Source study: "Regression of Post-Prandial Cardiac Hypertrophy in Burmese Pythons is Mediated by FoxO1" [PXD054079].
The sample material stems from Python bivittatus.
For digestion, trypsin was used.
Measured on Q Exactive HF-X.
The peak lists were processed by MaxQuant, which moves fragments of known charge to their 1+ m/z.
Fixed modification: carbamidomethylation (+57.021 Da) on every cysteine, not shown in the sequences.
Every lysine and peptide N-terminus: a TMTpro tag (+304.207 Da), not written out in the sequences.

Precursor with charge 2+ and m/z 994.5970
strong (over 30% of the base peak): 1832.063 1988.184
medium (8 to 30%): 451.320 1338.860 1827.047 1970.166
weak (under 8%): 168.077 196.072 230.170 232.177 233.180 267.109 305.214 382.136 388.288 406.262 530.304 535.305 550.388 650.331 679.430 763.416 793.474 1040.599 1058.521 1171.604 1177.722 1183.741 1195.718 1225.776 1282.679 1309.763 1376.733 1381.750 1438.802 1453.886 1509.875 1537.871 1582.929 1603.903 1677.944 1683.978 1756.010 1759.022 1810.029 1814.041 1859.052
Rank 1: TEDLKNEVK
Confidence: firm, 99%
Competing matches: nothing close
Mods: only the fixed ones | Formula: C69[13C]21H153N15[15N]6O27 | Theoretical neutral mass: 1987.1771 Da | Bond coverage: 8 of 8 | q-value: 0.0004 | Source protein: Laminin subunit alpha-2 (LAMA2, A0A9F5ICV6) | Residues: 1224-1232
Explained peaks:
| m/z | ion |
|---|---|
| 305.214 | intact tag |
| 406.262 | b1 |
| 451.320 | y1 |
| 535.305 | b2 |
| 550.388 | y2 |
| 650.331 | b3 |
| 679.430 | y3 |
| 763.416 | b4 |
| 793.474 | y4 |
| 1195.718 | b5 |
| 1225.776 | y5 |
| 1309.763 | b6 |
| 1338.860 | y6 |
| 1438.802 | b7 |
| 1453.886 | y7 |
| 1509.875 | a8 |
| 1537.871 | b8 |
| 1582.929 | y8 |
| 1988.184 | precursor |